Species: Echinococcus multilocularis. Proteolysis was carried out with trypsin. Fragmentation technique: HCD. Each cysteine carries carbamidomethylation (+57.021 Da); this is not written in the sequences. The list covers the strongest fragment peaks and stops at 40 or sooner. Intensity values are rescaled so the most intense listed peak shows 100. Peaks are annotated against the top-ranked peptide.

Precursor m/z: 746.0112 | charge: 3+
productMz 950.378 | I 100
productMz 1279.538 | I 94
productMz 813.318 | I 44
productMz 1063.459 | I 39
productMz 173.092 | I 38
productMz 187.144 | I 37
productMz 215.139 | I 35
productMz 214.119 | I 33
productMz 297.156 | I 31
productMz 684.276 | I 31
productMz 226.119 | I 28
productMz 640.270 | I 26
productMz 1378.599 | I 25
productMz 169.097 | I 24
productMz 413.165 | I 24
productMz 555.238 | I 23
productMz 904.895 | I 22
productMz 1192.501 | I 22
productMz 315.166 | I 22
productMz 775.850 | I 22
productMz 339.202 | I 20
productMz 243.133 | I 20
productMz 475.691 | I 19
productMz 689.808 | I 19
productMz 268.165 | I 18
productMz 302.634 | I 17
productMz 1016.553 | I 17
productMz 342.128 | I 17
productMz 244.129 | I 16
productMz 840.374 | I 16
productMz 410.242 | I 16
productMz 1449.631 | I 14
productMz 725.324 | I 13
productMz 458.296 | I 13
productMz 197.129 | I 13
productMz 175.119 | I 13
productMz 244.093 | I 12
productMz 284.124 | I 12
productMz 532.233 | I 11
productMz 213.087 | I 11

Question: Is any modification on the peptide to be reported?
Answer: No, there is none to report.

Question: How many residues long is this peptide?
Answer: Its length is 20 residues.

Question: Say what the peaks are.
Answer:
173.092: internal AT
175.119: y1
187.144: internal TL-CO
197.129: internal TL-H2O
214.119: b3
215.139: internal TL
226.119: internal AAT-H2O
243.133: internal LE
244.129: internal AAT
297.156: b4-H2O
315.166: b4
410.242: b5-H2O
475.691: y7²⁺
532.233: y8²⁺
555.238: y4
640.270: y10²⁺
684.276: y5
689.808: y11²⁺
725.324: y12²⁺
775.850: y13²⁺
813.318: y6
840.374: y14²⁺
904.895: y15²⁺
950.378: y7
1063.459: y8
1192.501: y9
1279.538: y10
1378.599: y11
1449.631: y12

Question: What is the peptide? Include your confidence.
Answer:
* AAATLEETAVSEIHEECGYR - 0.99